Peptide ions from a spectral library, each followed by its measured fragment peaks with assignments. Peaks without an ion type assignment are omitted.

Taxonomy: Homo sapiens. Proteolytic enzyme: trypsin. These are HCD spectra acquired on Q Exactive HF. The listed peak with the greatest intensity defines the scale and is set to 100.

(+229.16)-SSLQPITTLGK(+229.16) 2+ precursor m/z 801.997
183.149/13 int(PI-CO)
211.144/8 int(PI)
230.170/100 tag ion
289.207/11 a1
294.182/4 int(PIT-H2O)
312.192/6 int(PIT)
317.202/28 b1
376.239/17 a2
376.275/27 y1
386.224/9 b2-H2O
404.234/55 b2
413.240/4 int(PITT)
433.297/43 y2
489.323/38 a3
499.308/7 b3-H2O
517.318/48 b3
546.382/19 y3
617.382/25 a4
645.377/83 b4
647.429/24 y4
742.430/6 b5
748.477/24 y5
827.520/5 a6
855.513/7 b6
861.560/5 y6
940.605/4 y7-H2O
956.563/3 b7
958.614/41 y7
1069.650/5 y8-NH3
Confidence: almost certain

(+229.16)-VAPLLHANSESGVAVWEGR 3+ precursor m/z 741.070
110.072/100 imm(H)
158.092/6 y1-NH3
159.092/5 imm(W)
175.119/17 y1
230.170/48 tag ion
232.141/8 y2
301.243/5 a1
329.238/13 b1
400.276/18 b2
430.782/4 b6++
497.329/5 b3
582.418/7 a4
610.413/28 b4
695.502/8 a5
717.368/4 y6
723.497/29 b5
960.490/9 y9
1176.565/6 y11
1290.608/5 y12
1361.650/6 y13
Confidence: almost certain

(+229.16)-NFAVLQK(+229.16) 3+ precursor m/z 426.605
120.081/35 imm(F)
230.170/67 tag ion
242.150/2 int(LQ)
244.158/6 y2-NH3++
316.218/7 a1
344.213/51 b1
359.249/3 y1-NH3
376.276/90 y1
463.287/38 a2
486.323/7 y2-H2O
487.308/27 y2-NH3
491.282/95 b2
504.334/45 y2
534.324/21 a3
562.319/100 b3
617.419/16 y3
633.392/9 a4
661.387/25 b4
716.487/2 y4
Confidence: almost certain

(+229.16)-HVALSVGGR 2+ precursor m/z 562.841
110.072/48 imm(H)
112.087/8 imm(R-NH3)
158.092/19 y1-NH3
175.119/26 y1
185.128/4 int(AL)
215.114/4 y2-NH3
230.170/100 tag ion
272.135/10 y3-NH3
289.161/4 y3
339.234/15 a1
360.224/6 b5-H2O++
367.229/34 b1
458.235/4 y5-NH3
466.298/18 b2
475.262/8 y5
537.335/21 b3
588.346/8 y6
642.358/4 y7-NH3
650.419/10 b4
659.384/23 y7
719.440/9 b5-H2O
737.450/12 b5
758.452/31 y8
Confidence: almost certain

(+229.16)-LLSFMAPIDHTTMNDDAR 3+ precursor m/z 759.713
110.072/100 imm(H)
112.087/5 imm(R-NH3)
120.081/37 imm(F)
141.102/4 int(AP-CO)
158.092/11 y1-NH3
169.097/4 int(AP)
175.119/28 y1
211.119/4 int(HT-CO)
225.098/12 int(DH-CO)
229.129/9 y2-NH3
230.170/52 tag ion
239.114/9 int(HT)
246.156/89 y2
253.093/20 int(DH)
315.259/12 a1
326.171/15 int(PID)
343.254/32 b1
361.183/18 y3
428.343/5 a2
456.338/25 b2
463.230/3 int(PIDH)
515.376/4 a3
525.360/12 b3-H2O
543.370/51 b3
590.253/5 y5
662.444/18 a4
672.428/20 b4-H2O
690.439/71 b4
721.293/8 y6
793.484/12 a5
821.479/54 b5
822.341/20 y7
864.523/5 a6
892.516/38 b6
923.389/24 y8
1042.437/4 y9-H2O
1060.447/15 y9
1175.475/6 y10
1217.681/7 b9
Confidence: almost certain